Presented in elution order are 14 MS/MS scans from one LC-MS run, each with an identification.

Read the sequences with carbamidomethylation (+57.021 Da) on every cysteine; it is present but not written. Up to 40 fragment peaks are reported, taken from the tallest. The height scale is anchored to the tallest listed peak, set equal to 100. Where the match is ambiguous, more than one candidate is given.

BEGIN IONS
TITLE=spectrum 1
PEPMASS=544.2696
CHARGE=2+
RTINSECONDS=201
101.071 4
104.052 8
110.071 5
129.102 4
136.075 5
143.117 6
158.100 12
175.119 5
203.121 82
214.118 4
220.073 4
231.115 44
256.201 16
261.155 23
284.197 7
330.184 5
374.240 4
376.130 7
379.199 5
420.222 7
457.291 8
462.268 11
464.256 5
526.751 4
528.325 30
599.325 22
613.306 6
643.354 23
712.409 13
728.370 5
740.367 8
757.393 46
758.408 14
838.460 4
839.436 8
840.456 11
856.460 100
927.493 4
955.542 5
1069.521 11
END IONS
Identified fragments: [(175.119, "y1"), (462.268, "y4"), (599.325, "y5"), (712.409, "y6"), (840.456, "y7"), (927.493, "y8"), (464.256, "y8^2"), (376.130, "b3"), (220.073, "a2"), (101.071, "immonium Q"), (110.071, "immonium H")]
Likeliest peptide: CSQLHSLSR (prob. 0.90)

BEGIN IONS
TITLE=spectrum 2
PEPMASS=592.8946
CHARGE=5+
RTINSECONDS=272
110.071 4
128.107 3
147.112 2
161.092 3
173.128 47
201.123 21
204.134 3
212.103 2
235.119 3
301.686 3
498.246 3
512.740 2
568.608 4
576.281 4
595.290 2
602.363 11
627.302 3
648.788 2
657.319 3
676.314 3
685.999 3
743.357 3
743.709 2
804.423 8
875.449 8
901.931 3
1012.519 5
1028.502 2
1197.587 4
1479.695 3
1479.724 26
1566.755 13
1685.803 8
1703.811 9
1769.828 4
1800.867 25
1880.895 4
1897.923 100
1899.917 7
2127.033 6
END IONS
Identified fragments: [(147.112, "y1"), (602.363, "y5"), (301.686, "y5^2"), (804.423, "y7"), (875.449, "y8"), (1012.519, "y9"), (1197.587, "y12"), (1479.724, "y15"), (1566.755, "y16"), (1703.811, "y17"), (568.608, "y17^3"), (1800.867, "y18"), (1897.923, "y19"), (1028.502, "y21^2"), (685.999, "y21^3"), (2127.033, "y22"), (743.357, "y23^3"), (201.123, "b2"), (498.246, "y9-17^2"), (1685.803, "y17-18"), (1880.895, "y19-17"), (173.128, "a2"), (235.119, "int(PH)"), (110.071, "immonium H")]
Likeliest peptide: SIVTSSGTTASAPPHSPGQAGGHASDTRPTK (prob. 0.99)

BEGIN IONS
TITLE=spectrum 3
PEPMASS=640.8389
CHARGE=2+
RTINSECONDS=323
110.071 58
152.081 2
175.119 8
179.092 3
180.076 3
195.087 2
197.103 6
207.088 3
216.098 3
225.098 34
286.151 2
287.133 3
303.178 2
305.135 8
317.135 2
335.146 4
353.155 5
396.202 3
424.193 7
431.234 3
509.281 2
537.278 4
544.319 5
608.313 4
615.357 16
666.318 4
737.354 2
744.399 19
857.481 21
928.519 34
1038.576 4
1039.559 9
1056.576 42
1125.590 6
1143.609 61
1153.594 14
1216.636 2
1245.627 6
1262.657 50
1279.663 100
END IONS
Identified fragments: [(175.119, "y1"), (303.178, "y2"), (431.234, "y3"), (544.319, "y4"), (615.357, "y5"), (744.399, "y6"), (857.481, "y7"), (928.519, "y8"), (1056.576, "y9"), (1143.609, "y10"), (225.098, "b2"), (353.155, "b3"), (424.193, "b4"), (537.278, "b5"), (666.318, "b6"), (737.354, "b7"), (286.151, "y2-17"), (1038.576, "y9-18"), (1039.559, "y9-17"), (1125.590, "y10-18"), (207.088, "b2-18"), (335.146, "b3-18"), (197.103, "a2"), (509.281, "a5"), (216.098, "int(SQ)"), (287.133, "int(SQA)"), (110.071, "immonium H")]
Likeliest peptide: HSQALEALQQR (prob. 0.99)

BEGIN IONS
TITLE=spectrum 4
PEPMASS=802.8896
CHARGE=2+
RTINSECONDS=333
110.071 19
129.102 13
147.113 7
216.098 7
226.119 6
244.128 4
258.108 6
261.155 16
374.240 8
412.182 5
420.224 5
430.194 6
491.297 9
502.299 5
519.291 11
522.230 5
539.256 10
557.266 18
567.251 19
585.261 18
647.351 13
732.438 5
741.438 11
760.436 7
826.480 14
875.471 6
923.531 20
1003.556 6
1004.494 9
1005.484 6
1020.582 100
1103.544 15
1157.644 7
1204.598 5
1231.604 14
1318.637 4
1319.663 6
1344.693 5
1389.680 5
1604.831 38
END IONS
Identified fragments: [(147.113, "y1"), (741.438, "y7"), (1204.598, "y11"), (1318.637, "y13"), (1389.680, "y14"), (216.098, "b2"), (129.102, "y1-18"), (420.224, "y8-17^2")]
Likeliest peptide: NTAGGSNFDGLRPNGK (prob. 0.90)

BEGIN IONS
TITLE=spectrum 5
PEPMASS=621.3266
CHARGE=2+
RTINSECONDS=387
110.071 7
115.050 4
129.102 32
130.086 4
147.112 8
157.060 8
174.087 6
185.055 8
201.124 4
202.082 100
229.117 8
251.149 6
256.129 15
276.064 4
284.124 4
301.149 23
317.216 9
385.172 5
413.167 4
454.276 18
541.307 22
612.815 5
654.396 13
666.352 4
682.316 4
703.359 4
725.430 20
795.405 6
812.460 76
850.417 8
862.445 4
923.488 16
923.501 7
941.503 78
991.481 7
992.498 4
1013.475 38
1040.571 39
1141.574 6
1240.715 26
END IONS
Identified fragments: [(147.112, "y1"), (317.216, "y3"), (454.276, "y4"), (541.307, "y5"), (654.396, "y6"), (725.430, "y7"), (812.460, "y8"), (941.503, "y9"), (1040.571, "y10"), (202.082, "b2"), (301.149, "b3"), (129.102, "y1-18"), (130.086, "y1-17"), (923.488, "y9-18"), (185.055, "b2-17"), (284.124, "b3-17"), (413.167, "b4-17"), (174.087, "a2"), (612.815, "prec-17^2"), (201.124, "int(LS)"), (229.117, "int(VE)"), (110.071, "immonium H")]
Likeliest peptide: SNVESALSHGLK (prob. 0.99)

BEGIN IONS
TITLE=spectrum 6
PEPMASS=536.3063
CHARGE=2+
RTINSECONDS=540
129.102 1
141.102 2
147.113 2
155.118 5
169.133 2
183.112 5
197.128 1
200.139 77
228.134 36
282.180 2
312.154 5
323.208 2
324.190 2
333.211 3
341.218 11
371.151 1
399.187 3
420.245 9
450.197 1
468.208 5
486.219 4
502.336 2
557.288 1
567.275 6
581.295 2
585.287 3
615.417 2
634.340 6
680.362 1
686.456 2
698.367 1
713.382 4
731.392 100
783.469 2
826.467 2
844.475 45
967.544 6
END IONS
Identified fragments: [(147.113, "y1"), (333.211, "y3"), (420.245, "y4"), (634.340, "y6"), (731.392, "y7"), (844.475, "y8"), (228.134, "b2"), (341.218, "b3"), (129.102, "y1-18"), (713.382, "y7-18"), (826.467, "y8-18"), (323.208, "b3-18"), (324.190, "b3-17"), (200.139, "a2"), (169.133, "int(PV-28)"), (197.128, "int(PV)"), (312.154, "int(PVD)"), (399.187, "int(PVDS)"), (486.219, "int(PVDSS)"), (585.287, "int(PVDSSV)")]
Likeliest peptide: NILPVDSSVK (prob. 0.99)

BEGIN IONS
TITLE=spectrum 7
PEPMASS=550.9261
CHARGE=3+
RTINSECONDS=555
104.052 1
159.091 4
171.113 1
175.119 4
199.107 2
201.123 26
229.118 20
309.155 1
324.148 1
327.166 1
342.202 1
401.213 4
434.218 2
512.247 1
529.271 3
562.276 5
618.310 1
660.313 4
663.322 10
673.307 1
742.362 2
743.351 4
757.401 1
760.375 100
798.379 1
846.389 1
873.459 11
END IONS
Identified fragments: [(175.119, "y1"), (401.213, "y3"), (529.271, "y4"), (660.313, "y5"), (846.389, "y6"), (512.247, "y4-17"), (104.052, "immonium M"), (159.091, "immonium W")]
Likeliest peptide: KDLMESTWMQPER (prob. 0.90)

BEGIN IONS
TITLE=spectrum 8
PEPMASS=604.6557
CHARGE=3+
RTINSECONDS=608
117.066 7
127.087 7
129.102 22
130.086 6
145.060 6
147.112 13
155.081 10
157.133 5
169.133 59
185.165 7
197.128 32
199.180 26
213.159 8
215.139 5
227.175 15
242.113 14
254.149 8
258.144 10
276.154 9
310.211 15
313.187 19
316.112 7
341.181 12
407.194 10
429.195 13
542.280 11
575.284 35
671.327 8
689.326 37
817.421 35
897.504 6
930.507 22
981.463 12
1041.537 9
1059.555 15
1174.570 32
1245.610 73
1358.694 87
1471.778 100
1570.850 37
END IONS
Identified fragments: [(147.112, "y1"), (276.154, "y2"), (407.194, "y3"), (575.284, "y5"), (689.326, "y6"), (817.421, "y7"), (930.507, "y8"), (1059.555, "y9"), (1174.570, "y10"), (1245.610, "y11"), (1358.694, "y12"), (1471.778, "y13"), (1570.850, "y14"), (145.060, "b2"), (242.113, "b3"), (341.181, "b4"), (129.102, "y1-18"), (130.086, "y1-17"), (258.144, "y2-18"), (1041.537, "y9-18"), (117.066, "a2"), (313.187, "a4"), (127.087, "int(GP-28)"), (155.081, "int(GP)"), (169.133, "int(PV-28)"), (185.165, "int(VI-28)"), (197.128, "int(PV)"), (199.180, "int(IL-28)"), (213.159, "int(VI)"), (227.175, "int(IL)"), (254.149, "int(GPV)"), (310.211, "int(PVI)"), (316.112, "int(ADE)"), (429.195, "int(LADE)")]
Likeliest peptide: SGPVILADEIKNPAMEK (prob. 0.99)

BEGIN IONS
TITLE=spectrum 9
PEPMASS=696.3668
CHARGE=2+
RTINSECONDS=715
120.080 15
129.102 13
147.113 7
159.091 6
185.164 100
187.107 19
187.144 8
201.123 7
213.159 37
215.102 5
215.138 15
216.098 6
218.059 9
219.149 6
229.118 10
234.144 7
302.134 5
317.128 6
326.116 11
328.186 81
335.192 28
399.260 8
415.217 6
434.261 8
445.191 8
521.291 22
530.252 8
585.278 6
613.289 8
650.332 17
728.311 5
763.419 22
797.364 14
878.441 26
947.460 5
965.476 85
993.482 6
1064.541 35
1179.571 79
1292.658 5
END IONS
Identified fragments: [(147.113, "y1"), (234.144, "y2"), (335.192, "y3"), (434.261, "y4"), (521.291, "y5"), (650.332, "y6"), (763.419, "y7"), (878.441, "y8"), (965.476, "y9"), (1064.541, "y10"), (1179.571, "y11"), (1292.658, "y12"), (213.159, "b2"), (328.186, "b3"), (129.102, "y1-18"), (947.460, "y9-18"), (185.164, "a2"), (187.107, "int(VS)"), (201.123, "int(VT)"), (215.102, "int(DV)"), (229.118, "int(LD)"), (302.134, "int(DVS)"), (415.217, "int(LDVS)"), (445.191, "int(SDLE)")]
Likeliest peptide: VLDVSDLESVTSK (prob. 0.99)

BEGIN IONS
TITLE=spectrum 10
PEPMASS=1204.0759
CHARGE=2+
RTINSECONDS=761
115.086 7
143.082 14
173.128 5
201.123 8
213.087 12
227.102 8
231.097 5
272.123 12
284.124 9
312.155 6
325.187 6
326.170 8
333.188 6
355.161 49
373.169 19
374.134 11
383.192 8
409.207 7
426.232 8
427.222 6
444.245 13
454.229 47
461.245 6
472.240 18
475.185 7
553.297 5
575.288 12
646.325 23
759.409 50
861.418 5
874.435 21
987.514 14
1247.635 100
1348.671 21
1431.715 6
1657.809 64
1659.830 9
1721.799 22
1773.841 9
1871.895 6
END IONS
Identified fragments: [(333.188, "y3"), (461.245, "y4"), (575.288, "y5"), (646.325, "y6"), (759.409, "y7"), (874.435, "y8"), (987.514, "y9"), (1247.635, "y11"), (1348.671, "y12"), (1721.799, "y15"), (861.418, "y15^2"), (143.082, "b2"), (272.123, "b3"), (373.169, "b4"), (472.240, "b5"), (1431.715, "y13-64"), (1657.809, "y15-64"), (355.161, "b4-18"), (454.229, "b5-18"), (553.297, "b6-18"), (115.086, "a2"), (444.245, "a5"), (173.128, "int(TV-28)"), (201.123, "int(TV)"), (213.087, "int(DP)"), (227.102, "int(PE)"), (231.097, "int(ET)"), (312.155, "int(VDP)"), (374.134, "int(PEM(+15.99))"), (475.185, "int(PEM(+15.99)T)")]
Likeliest peptide: AAETVVDPEM(+15.99)TPYLDIANQTGR (prob. 0.99)

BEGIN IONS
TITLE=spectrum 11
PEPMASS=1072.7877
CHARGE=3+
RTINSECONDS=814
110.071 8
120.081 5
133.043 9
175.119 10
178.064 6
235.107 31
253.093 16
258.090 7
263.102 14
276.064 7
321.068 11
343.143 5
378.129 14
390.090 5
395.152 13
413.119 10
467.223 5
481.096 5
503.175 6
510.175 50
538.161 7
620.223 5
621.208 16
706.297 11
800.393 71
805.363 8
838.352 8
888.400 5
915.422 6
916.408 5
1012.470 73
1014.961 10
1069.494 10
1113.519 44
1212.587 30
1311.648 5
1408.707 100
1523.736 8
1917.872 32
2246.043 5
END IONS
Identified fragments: [(175.119, "y1"), (467.223, "y3"), (800.393, "y6"), (915.422, "y7"), (1012.470, "y8"), (1113.519, "y9"), (1212.587, "y10"), (1311.648, "y11"), (1408.707, "y12"), (1523.736, "y13"), (1917.872, "y16"), (2246.043, "y19"), (263.102, "b2"), (378.129, "b3"), (538.161, "b4"), (1014.961, "y17-17^2"), (235.107, "a2"), (253.093, "int(HD)"), (258.090, "int(PC)"), (276.064, "int(DC)"), (321.068, "int(CC)"), (481.096, "int(CCC)"), (510.175, "int(PCHD)"), (706.297, "int(PCHDPV)"), (110.071, "immonium H"), (120.081, "immonium F"), (133.043, "immonium C(cam)")]
Likeliest peptide: DFDCCCLSLQPCHDPVVTPDGYLYER (prob. 0.99)

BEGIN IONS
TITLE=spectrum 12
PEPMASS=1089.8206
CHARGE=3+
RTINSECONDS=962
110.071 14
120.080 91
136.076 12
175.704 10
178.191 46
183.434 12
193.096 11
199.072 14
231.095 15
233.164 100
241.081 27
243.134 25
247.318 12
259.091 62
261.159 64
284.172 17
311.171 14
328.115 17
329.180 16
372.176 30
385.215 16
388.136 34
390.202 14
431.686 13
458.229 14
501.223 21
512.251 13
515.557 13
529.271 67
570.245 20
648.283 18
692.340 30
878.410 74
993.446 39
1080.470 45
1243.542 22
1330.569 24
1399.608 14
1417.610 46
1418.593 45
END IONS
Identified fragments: [(284.172, "y2"), (385.215, "y3"), (529.271, "y5"), (692.340, "y6"), (878.410, "y7"), (993.446, "y8"), (1080.470, "y9"), (1243.542, "y10"), (1330.569, "y11"), (1417.610, "y12"), (261.159, "b2"), (390.202, "b3"), (648.283, "b5"), (512.251, "y5-17"), (1399.608, "y12-18"), (233.164, "a2"), (241.081, "int(EE-18)"), (243.134, "int(LE)"), (259.091, "int(EE)"), (311.171, "int(IQS-18)"), (329.180, "int(IQS)"), (372.176, "int(LEE)"), (388.136, "int(EEE)"), (110.071, "immonium H"), (120.080, "immonium F"), (136.076, "immonium Y")]
Likeliest peptide: FLEEEIQSLEESESSLSSYSDWYGSTHK (prob. 0.90)

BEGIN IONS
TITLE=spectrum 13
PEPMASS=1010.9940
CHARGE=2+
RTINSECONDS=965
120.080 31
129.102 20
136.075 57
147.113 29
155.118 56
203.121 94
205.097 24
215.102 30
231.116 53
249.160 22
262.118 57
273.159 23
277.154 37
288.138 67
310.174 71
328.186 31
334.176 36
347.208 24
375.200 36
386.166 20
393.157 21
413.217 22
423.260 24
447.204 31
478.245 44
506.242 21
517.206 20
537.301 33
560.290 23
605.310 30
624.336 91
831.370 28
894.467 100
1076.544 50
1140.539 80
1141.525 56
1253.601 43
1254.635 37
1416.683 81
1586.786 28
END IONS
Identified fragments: [(147.113, "y1"), (310.174, "y2"), (423.260, "y3"), (537.301, "y4"), (624.336, "y5"), (894.467, "y8"), (1140.539, "y10"), (1416.683, "y12"), (1586.786, "y14"), (231.116, "b2"), (288.138, "b3"), (605.310, "b6"), (129.102, "y1-18"), (203.121, "a2"), (205.097, "int(GF)"), (249.160, "int(LY-28)"), (262.118, "int(GFG)"), (277.154, "int(LY)"), (334.176, "int(GLY)"), (375.200, "int(GFGL)"), (386.166, "int(DGNV)"), (393.157, "int(MGFG)"), (120.080, "immonium F"), (136.075, "immonium Y")]
Likeliest peptide: VMGFGLYLMDGNVSNIYK (prob. 0.99)

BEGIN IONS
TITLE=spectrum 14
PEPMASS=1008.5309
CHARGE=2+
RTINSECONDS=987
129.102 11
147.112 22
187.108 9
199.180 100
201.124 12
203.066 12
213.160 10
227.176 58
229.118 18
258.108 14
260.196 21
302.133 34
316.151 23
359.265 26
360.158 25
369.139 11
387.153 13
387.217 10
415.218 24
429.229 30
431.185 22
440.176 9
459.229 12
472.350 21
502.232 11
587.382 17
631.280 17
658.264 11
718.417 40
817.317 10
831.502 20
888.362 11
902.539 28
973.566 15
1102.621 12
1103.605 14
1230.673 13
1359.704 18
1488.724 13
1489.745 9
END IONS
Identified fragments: [(147.112, "y1"), (260.196, "y2"), (359.265, "y3"), (472.350, "y4"), (587.382, "y5"), (718.417, "y6"), (831.502, "y7"), (902.539, "y8"), (973.566, "y9"), (1102.621, "y10"), (1230.673, "y11"), (1359.704, "y12"), (227.176, "b2"), (429.229, "b4"), (129.102, "y1-18"), (199.180, "a2"), (201.124, "int(IS)"), (203.066, "int(SD)"), (213.160, "int(IV)"), (229.118, "int(VE)"), (258.108, "int(EQ)"), (302.133, "int(SDV)"), (316.151, "int(ISD)"), (360.158, "int(IMD)"), (369.139, "int(EEQ-18)"), (387.153, "int(EEQ)"), (415.218, "int(ISDV)"), (459.229, "int(MDIV)")]
Likeliest peptide: IISDVEEQEAAIMDIVIK (prob. 0.99)

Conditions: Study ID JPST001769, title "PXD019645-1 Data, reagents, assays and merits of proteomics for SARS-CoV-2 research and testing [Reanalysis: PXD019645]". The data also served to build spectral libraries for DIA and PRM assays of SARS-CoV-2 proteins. Proteolytic enzyme: trypsin. These spectra were measured on Orbitrap Fusion Lumos.